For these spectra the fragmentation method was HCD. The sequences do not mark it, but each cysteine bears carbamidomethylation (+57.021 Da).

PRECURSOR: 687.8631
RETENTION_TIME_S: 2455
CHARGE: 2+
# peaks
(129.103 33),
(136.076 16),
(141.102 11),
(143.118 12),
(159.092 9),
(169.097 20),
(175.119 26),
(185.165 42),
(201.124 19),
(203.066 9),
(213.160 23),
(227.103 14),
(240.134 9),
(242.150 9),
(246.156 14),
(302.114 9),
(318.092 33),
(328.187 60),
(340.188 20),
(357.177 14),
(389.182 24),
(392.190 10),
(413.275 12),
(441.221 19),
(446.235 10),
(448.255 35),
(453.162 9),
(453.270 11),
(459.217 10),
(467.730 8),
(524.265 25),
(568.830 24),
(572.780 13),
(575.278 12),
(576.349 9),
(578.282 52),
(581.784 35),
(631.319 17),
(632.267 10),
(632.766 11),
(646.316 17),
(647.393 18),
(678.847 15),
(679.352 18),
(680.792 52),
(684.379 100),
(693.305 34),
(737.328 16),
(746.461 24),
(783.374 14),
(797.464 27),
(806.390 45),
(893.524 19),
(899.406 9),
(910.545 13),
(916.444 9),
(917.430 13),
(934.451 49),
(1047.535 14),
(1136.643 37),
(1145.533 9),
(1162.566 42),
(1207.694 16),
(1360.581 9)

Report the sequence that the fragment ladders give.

At charge 2+, a precursor m/z of 687.8631 gives a neutral mass of 1373.712 Da.

The y-ion series, read from the C-terminus, with a start of 19.018 (water plus a proton):
y1 175.119: +156.101 = R
y3 441.221: +266.102 = a gap that may be E + H (this step gives no order)
y4 578.282: +137.061 = H
y5 693.305: +115.023 = D
y6 806.390: +113.085 = L/I
y7 934.451: +128.061 = Q
y8 1047.535: +113.084 = L/I
y9 1162.566: +115.031 = D
Last y ion to MH+: 212.15 = a gap that may be L/I + V (this step gives no order)

b series, N-terminal residue first, counted from a proton (1.007):
b2 213.160: +212.153 = a gap that may be L/I + V (this step gives no order)
b3 328.187: +115.027 = D

Putting the steps together: {212.153}DLQLDH{266.102}R. This is not a full sequence. Leu and Ile weigh the same, so both are written L.

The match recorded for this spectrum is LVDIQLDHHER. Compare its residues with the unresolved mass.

- LV: calculated 212.152, observed 212.153
- HE: calculated 266.102, observed 266.102
Calculated mass 1373.705 Da; observed 1373.712 Da.

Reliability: 99%
Explained peaks:
| m/z | ion |
|---|---|
| 328.187 | b3 |
| 578.282 | y4 |
| 934.451 | y7 |
| 806.390 | y6 |
| 185.165 | a2 |
| 1162.566 | y9 |
| 581.784 | y9^2 |
| 693.305 | y5 |
| 175.119 | y1 |
| 524.265 | y8^2 |
| 213.160 | b2 |
| 441.221 | y3 |
| 679.352 | precursor-NH3^2 |
| 631.319 | y10^2 |
| 1047.535 | y8 |
| 357.177 | int DIQ |
| 572.780 | y9-H2O^2 |
| 917.430 | y7-NH3 |
| 459.217 | y7-NH3^2 |
| 1145.533 | y9-NH3 |
| 916.444 | y7-H2O |
| 242.150 | int IQ |
| 467.730 | y7^2 |
Likely also present: SDDYFVAKPGFK (2+, m/z 687.34): b2 203.066, b3 318.092, y4 448.255, y5 576.349, y6 647.393, y7 746.461, y8 893.524